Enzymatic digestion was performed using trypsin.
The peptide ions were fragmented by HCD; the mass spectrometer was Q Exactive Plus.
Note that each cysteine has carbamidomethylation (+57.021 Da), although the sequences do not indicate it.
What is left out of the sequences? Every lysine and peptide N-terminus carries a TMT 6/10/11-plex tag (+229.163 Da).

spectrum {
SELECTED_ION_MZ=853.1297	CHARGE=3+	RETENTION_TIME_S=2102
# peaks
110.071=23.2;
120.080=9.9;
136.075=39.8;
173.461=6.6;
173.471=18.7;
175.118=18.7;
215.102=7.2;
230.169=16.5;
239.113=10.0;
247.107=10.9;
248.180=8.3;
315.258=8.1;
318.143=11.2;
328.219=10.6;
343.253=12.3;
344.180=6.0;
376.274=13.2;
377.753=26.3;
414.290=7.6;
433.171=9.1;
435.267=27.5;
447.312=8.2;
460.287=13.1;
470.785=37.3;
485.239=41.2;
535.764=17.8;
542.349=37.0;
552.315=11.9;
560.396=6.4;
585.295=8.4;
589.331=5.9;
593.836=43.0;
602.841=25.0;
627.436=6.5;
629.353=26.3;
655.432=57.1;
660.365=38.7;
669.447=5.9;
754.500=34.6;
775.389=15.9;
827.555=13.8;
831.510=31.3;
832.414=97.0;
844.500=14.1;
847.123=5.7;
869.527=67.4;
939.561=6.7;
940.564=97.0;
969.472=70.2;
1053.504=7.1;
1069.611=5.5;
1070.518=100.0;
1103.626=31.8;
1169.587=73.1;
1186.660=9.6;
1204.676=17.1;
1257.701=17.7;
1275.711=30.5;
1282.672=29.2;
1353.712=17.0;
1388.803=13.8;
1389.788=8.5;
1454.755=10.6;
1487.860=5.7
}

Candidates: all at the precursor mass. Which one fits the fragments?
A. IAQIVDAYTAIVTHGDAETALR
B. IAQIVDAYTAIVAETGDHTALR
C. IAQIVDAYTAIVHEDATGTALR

Best fit: A
Match counts for b and y ions: 27 for A, 21 for B and 21 for C.

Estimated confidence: 99%
Marked peaks: 110.07 immonium H, 136.08 immonium Y, 175.12 y1, 215.10 internal-VD, 230.17 intact tag, 239.11 internal-TH, 315.26 a1, 343.25 b1, 414.29 b2, 460.29 y4, 485.24 y9++, 535.76 y10++, 542.35 b3, 585.30 y11++, 589.33 y5, 627.44 a4, 655.43 b4, 660.37 y6, 754.50 b5, 775.39 y7, 832.41 y8, 847.12 precursor-H2O+++, 869.53 b6, 940.56 b7, 969.47 y9, 1070.52 y10, 1103.63 b8, 1169.59 y11, 1186.66 b9-H2O, 1204.68 b9, 1257.70 b10-H2O, 1275.71 b10, 1282.67 y12, 1353.71 y13, 1388.80 b11, 1454.76 y14, 1487.86 b12